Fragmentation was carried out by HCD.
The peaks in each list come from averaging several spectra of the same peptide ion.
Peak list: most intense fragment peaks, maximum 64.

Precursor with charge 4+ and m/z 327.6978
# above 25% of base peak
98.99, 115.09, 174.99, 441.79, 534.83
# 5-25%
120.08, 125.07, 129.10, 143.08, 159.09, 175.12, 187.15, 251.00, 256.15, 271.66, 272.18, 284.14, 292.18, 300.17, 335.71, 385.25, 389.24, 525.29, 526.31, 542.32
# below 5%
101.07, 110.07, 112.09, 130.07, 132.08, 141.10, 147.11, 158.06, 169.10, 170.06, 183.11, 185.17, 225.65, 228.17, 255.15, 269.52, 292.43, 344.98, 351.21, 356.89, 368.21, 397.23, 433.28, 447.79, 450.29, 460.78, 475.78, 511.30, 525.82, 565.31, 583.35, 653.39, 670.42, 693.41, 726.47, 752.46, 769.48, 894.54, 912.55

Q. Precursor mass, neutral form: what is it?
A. The calculation (m/z − 1.00728) × 4 returns 1306.762 Da.

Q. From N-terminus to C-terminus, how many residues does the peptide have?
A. Peptide length = 11 residues.

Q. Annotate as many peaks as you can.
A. 175.12 -> y1 | 542.32 -> y4 | 271.66 -> y4^2 | 670.42 -> y5 | 335.71 -> y5^2 | 769.48 -> y6 | 385.25 -> y6^2 | 441.79 -> y7^2 | 534.83 -> y8^2 | 356.89 -> y8^3 | 583.35 -> y9^2 | 389.24 -> y9^3 | 292.18 -> y9^4 | 143.08 -> b2 | 525.29 -> y4-NH3 | 653.39 -> y5-NH3 | 752.46 -> y6-NH3 | 433.28 -> y7-NH3^2 | 526.31 -> y8-NH3^2 | 125.07 -> b2-H2O | 115.09 -> a2 | 141.10 -> internal AP-CO | 169.10 -> internal AP | 228.17 -> internal VK | 256.15 -> internal PW-CO | 272.18 -> internal WL-CO | 284.14 -> internal PW | 300.17 -> internal WL | 368.21 -> internal PNR | 397.23 -> internal PWL | 112.09 -> imm R-NH3 | 159.09 -> imm W | 292.43 -> y9^4 iso1

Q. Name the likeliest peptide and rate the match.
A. AAPWLVKPNRR (confident, 99%)